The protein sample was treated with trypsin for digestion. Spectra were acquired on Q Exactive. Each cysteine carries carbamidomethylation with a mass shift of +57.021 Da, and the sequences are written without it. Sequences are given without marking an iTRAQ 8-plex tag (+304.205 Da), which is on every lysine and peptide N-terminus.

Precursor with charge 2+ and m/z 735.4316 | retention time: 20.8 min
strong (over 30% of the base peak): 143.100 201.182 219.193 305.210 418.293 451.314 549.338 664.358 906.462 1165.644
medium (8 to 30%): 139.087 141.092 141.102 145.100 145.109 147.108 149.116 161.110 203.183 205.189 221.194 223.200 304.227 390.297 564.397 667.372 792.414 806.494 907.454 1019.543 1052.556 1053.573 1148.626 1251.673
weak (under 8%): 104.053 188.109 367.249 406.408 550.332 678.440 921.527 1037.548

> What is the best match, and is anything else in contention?
LMDQNLK - 99%

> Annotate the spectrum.
104.053 → M immonium
305.210 → cleaved tag
390.297 → a1
418.293 → b1
451.314 → y1
549.338 → b2
564.397 → y2
664.358 → b3
678.440 → y3
792.414 → b4
806.494 → y4
906.462 → b5
921.527 → y5
1019.543 → b6
1052.556 → y6

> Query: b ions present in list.
b1, b2, b3, b4, b5 and b6.

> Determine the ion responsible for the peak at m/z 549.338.
m/z 549.338 is identified as b2, representing the first 2 residues (LM), charge 1+.